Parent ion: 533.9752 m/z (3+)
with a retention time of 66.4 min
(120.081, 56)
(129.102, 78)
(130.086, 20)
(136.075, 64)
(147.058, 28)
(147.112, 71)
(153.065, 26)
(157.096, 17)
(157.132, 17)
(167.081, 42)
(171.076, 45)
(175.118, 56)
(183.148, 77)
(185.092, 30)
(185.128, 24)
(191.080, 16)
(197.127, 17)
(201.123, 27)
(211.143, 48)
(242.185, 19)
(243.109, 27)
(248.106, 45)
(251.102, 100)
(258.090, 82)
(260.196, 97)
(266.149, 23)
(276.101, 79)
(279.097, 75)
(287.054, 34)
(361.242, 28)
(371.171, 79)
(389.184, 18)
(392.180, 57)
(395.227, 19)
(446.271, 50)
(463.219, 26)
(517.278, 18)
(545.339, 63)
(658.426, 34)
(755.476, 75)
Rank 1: DYLAVPSVPLVSLAR
How sure: 99%
Formula: C74H122N18O21
Share of listed intensity explained: 33%
Bonds covered: 8 of 14
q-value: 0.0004
Neutral mass: 1598.904 Da
Peak annotations: 136.075 = imm. Y | 175.118 = y1 | 251.102 = a2 | 279.097 = b2 | 392.180 = b3 | 446.271 = y4 | 463.219 = b4 | 545.339 = y5 | 658.426 = y6 | 755.476 = y7

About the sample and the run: Enzymatic digestion was performed using trypsin. Peptides were fragmented with HCD.